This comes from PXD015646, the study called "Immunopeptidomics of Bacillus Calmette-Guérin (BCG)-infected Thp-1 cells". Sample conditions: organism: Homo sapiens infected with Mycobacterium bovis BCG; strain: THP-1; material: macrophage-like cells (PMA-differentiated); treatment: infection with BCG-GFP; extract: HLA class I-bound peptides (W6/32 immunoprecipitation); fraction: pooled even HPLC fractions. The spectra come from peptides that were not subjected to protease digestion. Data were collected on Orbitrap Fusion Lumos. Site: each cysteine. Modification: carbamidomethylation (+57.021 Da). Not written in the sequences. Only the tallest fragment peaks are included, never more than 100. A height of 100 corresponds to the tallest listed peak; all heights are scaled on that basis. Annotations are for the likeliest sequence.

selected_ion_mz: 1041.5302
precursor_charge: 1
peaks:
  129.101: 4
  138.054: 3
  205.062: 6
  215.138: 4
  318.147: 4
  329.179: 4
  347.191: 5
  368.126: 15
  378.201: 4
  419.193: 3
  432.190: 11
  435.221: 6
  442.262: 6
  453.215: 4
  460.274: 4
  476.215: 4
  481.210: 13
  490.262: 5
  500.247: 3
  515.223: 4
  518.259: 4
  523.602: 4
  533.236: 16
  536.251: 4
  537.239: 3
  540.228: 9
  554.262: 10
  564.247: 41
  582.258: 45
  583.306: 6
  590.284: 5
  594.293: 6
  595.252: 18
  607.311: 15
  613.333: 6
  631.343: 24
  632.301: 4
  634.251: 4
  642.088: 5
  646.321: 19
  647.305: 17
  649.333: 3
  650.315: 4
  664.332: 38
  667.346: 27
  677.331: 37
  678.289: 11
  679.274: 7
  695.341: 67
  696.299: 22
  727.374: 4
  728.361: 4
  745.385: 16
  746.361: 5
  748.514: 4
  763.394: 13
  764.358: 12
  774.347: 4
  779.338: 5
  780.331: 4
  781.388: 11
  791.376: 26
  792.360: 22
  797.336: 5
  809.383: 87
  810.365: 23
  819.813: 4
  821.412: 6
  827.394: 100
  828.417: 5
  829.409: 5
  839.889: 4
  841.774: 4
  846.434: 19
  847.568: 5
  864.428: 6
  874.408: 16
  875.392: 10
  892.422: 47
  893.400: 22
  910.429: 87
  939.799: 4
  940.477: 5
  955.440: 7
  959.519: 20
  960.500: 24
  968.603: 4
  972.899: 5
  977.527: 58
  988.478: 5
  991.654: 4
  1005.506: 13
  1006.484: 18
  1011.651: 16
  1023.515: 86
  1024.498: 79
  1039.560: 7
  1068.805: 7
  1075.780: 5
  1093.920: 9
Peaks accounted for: int. GM(ox) = 205.062 | b2 = 215.138 | int. GM(ox)L = 318.147 | y3-H2O = 329.179 | y3 = 347.191 | int. YGM(ox) = 368.126 | b3 = 378.201 | int. GM(ox)LN = 432.190 | b4 = 435.221 | y4-H2O = 442.262 | y4 = 460.274 | int. M(ox)LNT = 476.215 | int. LYGM(ox) = 481.210 | b5-CH4SO = 518.259 | a5 = 554.262 | b5-H2O = 564.247 | b5 = 582.258 | y5-NH3 = 590.284 | y5 = 607.311 | b6-CH4SO = 631.343 | y6-H2O = 646.321 | y6-NH3 = 647.305 | y6 = 664.332 | a6 = 667.346 | b6-H2O = 677.331 | b6 = 695.341 | b7-CH4SO = 745.385 | y7-CH4SO = 763.394 | a7 = 781.388 | b7-H2O = 791.376 | b7-NH3 = 792.360 | b7 = 809.383 | y7-NH3 = 810.365 | y7 = 827.394 | b8-CH4SO = 846.434 | b8-H2O = 892.422 | b8-NH3 = 893.400 | b8 = 910.429 | y8 = 940.477 | prec-CH4SO = 977.527 | prec-H2O = 1023.515 | prec-NH3 = 1024.498
Candidate: TLYGM(ox)LNTL
Probability: 99%
Other candidates: n/a
PTMs: oxidation on M5; Calculated monoisotopic mass: 1040.5212 Da; Mass error: +1.6 ppm; Matched intensity: 73%; Bond coverage: 8 of 8; From protein: Chitinase-3-like protein 1 (CHI3L1, P36222); Residues: 75-83; Observed mass: 1040.523 Da; Stretches of unproven order: none